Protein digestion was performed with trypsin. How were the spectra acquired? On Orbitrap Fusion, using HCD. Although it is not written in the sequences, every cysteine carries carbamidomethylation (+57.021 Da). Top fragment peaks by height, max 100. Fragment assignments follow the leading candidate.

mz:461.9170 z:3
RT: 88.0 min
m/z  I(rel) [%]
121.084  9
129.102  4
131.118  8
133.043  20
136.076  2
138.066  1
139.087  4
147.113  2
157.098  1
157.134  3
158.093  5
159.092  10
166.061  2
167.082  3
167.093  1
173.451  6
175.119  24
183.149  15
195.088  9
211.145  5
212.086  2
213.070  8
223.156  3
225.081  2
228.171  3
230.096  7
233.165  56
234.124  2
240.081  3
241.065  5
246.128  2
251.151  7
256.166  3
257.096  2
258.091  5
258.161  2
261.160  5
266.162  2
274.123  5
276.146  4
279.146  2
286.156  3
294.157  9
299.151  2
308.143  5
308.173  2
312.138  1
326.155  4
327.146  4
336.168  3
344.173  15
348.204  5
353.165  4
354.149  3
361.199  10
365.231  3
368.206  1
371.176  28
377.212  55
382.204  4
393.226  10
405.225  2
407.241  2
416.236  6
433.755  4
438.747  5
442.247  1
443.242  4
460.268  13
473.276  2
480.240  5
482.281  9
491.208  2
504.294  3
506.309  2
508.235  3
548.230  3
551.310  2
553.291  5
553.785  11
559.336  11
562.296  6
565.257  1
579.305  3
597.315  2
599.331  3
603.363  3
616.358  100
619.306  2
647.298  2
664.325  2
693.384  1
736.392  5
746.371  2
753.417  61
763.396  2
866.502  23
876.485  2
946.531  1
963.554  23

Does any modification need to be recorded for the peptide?
No modification to report.

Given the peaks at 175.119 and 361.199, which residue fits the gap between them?
A difference of 186.080 is observed; it matches tryptophan (W), residue mass 186.079.

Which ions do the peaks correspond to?
ion	m/z
y5	616.358
y6	753.417
a2	233.165
y6^2	377.212
int. ICP	371.176
y1	175.119
y8	963.554
y7	866.502
C(cam) immonium	133.043
int. PL-CO	183.149
y2-NH3	344.173
y3	460.268
y9-NH3^2	553.785
y4	559.336
W immonium	159.092
y2	361.199
int. HGVV	393.226
int. HGV	294.157
int. HG	195.088
y8^2	482.281
int. LH	251.151
int. CP-CO	230.096
y9^2	562.296
int. CP	258.091
y6-NH3	736.392
int. PL	211.145
b2	261.160
int. IC	274.123
int. PLH	348.204
y1-NH3	158.093
y3-NH3	443.242
int. GV-CO	129.102
y7^2	433.755
int. PLHGV	504.294
int. PLHGVV	603.363
int. GVV	256.166
y5-NH3	599.331
int. LH-CO	223.156
int. VW	286.156
int. CPLH	508.235
int. IC-CO	246.128
int. LHG	308.173
int. LHGV	407.241
int. PLHG	405.225
int. VW-CO	258.161
int. HG-CO	167.093
int. GVVW	442.247
int. GV	157.098
y8-NH3	946.531

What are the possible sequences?
FICPLHGVVWR 99%

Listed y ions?
y1, y2, y3, y4, y5, y6, y7, y8 and y9.